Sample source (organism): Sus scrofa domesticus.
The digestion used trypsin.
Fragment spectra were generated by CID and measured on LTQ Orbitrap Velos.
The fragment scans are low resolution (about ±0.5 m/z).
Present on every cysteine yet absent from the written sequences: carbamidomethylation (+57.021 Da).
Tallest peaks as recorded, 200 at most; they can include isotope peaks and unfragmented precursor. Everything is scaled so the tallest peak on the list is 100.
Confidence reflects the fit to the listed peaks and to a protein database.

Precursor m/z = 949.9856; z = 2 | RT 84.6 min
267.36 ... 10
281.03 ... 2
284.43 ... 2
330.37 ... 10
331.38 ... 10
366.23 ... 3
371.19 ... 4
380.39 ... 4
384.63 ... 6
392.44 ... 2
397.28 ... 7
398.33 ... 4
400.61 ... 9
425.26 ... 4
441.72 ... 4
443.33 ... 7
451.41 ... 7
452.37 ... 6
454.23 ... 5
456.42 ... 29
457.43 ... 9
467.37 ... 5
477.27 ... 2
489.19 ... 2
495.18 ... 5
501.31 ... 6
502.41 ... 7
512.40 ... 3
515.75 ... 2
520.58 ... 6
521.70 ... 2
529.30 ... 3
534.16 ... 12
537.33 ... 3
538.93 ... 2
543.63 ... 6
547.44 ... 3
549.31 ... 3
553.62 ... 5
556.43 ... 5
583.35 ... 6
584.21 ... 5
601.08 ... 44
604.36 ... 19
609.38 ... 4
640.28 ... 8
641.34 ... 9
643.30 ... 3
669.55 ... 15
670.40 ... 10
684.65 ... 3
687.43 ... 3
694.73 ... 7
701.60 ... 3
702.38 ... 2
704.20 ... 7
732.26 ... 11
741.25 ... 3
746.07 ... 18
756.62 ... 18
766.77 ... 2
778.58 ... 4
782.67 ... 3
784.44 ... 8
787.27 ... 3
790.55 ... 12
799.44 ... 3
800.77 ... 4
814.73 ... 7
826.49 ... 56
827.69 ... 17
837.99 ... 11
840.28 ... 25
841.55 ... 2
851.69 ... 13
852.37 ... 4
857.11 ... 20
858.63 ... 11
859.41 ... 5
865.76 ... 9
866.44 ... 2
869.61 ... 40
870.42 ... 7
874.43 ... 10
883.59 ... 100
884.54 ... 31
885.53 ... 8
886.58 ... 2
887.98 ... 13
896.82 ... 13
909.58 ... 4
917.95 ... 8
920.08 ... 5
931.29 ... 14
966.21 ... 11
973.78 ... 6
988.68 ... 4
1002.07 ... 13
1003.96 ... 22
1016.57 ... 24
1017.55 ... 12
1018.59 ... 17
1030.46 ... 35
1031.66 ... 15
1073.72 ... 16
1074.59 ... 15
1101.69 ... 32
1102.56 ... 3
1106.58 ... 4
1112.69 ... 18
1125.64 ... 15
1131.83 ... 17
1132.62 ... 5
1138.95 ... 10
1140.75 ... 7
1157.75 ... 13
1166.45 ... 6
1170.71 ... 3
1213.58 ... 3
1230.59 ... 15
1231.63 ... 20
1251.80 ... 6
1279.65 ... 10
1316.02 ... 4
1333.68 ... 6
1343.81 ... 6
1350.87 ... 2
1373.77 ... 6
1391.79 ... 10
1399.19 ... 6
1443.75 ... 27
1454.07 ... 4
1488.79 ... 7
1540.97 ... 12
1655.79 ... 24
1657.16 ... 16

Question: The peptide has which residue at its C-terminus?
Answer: Lysine, K.

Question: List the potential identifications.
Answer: EEALLLEAFGPCLPDPK
Confidence: secure
Other contenders: -

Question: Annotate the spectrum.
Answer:
m/z 330.37: b3
m/z 425.26: b4-H2O
m/z 443.33: b4
m/z 456.42: y4
m/z 457.43: y4 13C
m/z 556.43: b5
m/z 641.34: a6
m/z 669.55: b6
m/z 826.49: y7
m/z 851.69: b8-H2O
m/z 866.44: y8-NH3
m/z 869.61: b8
m/z 870.42: b8 13C
m/z 883.59: y8
m/z 884.54: y8 13C
m/z 988.68: a9
m/z 1016.57: b9
m/z 1017.55: b9 13C
m/z 1030.46: y9
m/z 1031.66: y9 13C
m/z 1073.72: b10
m/z 1101.69: y10
m/z 1102.56: y10 13C
m/z 1170.71: b11
m/z 1213.58: y11-NH3
m/z 1230.59: y11
m/z 1343.81: y12
m/z 1443.75: b13
m/z 1540.97: b14
m/z 1655.79: b15

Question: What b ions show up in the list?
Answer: b3, b4, b5, b6, b8, b9, b10, b11, b13, b14 and b15.

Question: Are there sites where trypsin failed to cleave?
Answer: None.